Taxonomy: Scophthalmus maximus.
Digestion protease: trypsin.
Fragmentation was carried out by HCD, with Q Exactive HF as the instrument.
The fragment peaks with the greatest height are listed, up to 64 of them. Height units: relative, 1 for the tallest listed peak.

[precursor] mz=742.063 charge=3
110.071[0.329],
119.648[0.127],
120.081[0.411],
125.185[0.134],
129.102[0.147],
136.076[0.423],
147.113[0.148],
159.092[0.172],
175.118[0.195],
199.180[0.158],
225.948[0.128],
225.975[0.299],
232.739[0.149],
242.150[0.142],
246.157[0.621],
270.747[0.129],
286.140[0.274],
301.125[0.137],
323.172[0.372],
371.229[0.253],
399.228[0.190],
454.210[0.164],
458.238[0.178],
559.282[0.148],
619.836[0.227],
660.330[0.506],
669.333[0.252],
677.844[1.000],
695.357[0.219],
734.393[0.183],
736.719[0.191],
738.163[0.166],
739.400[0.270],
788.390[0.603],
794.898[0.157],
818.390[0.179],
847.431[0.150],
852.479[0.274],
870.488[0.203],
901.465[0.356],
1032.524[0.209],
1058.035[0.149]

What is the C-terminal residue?
Arginine, i.e. R.

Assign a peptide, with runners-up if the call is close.
IGDILSGTIPPQMLQTTPDAR (confidence 99%)

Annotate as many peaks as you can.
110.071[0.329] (?),
119.648[0.127] (?),
120.081[0.411] (?),
125.185[0.134] (?),
129.102[0.147] (?),
136.076[0.423] (?),
147.113[0.148] (?),
159.092[0.172] (?),
175.118[0.195] (y1),
199.180[0.158] (?),
225.948[0.128] (?),
225.975[0.299] (?),
232.739[0.149] (?),
242.150[0.142] (internal LQ),
246.157[0.621] (y2),
270.747[0.129] (?),
286.140[0.274] (b3),
301.125[0.137] (?),
323.172[0.372] (internal PPQ),
371.229[0.253] (a4),
399.228[0.190] (b4),
454.210[0.164] (internal PPQM),
458.238[0.178] (y4),
559.282[0.148] (y5),
619.836[0.227] (?),
660.330[0.506] (y6),
669.333[0.252] (y12-NH3^2),
677.844[1.000] (y12^2),
695.357[0.219] (internal PPQMLQ),
734.393[0.183] (y13^2),
736.719[0.191] (?),
738.163[0.166] (?),
739.400[0.270] (b8-H2O),
788.390[0.603] (y7),
794.898[0.157] (?),
818.390[0.179] (?),
847.431[0.150] (?),
852.479[0.274] (b9-H2O),
870.488[0.203] (b9),
901.465[0.356] (y8),
1032.524[0.209] (y9),
1058.035[0.149] (?)

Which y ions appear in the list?
y1, y2, y4, y5, y6, y7, y8, y9, y12 and y13.

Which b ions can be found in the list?
b3, b4 and b9.